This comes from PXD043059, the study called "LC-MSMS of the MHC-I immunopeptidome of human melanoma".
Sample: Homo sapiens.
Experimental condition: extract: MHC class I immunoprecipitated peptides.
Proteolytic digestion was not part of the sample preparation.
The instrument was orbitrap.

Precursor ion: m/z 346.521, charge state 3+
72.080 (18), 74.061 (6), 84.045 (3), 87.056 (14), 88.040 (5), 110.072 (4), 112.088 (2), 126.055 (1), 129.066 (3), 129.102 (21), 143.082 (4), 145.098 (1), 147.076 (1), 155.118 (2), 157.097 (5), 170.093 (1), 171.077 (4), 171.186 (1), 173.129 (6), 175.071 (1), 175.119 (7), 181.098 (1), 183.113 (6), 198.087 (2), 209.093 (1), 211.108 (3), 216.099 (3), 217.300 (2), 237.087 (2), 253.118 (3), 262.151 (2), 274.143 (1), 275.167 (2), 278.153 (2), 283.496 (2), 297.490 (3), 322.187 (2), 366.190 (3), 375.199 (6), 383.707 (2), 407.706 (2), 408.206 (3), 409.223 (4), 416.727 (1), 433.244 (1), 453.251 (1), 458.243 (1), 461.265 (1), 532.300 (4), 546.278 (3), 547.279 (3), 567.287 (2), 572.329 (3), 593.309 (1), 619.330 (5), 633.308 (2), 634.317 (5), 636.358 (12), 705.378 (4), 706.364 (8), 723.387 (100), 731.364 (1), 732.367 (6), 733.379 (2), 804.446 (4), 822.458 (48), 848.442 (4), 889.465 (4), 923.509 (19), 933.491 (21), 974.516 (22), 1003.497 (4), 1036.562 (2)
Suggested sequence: NTVSSARFR
Match probability: 99%
Not ruled out: n/a
Mods: none
Chemical formula: C43H72N16O14
Calculated monoisotopic mass: 1036.5414 Da
Protein: Actin-related protein 2/3 complex subunit 5 (ARPC5, O15511)
Protein positions: 4-12
Neutral mass: 1036.541 Da
Assigned peaks:
175.119	y1+
322.187	y2+
275.167	y4++
636.358	y5+
723.387	y6+
822.458	y7+
923.509	y8+
216.099	b2+
461.265	y3-NH3+
532.300	y4-NH3+
619.330	y5-NH3+
705.378	y6-H2O+
706.364	y6-NH3+
804.446	y7-H2O+
453.251	y8-H2O++
198.087	b2-H2O+
87.056	a1+
147.076	int. SS-CO
175.071	int. SS
72.080	immonium V
74.061	immonium T
112.088	immonium R-NH3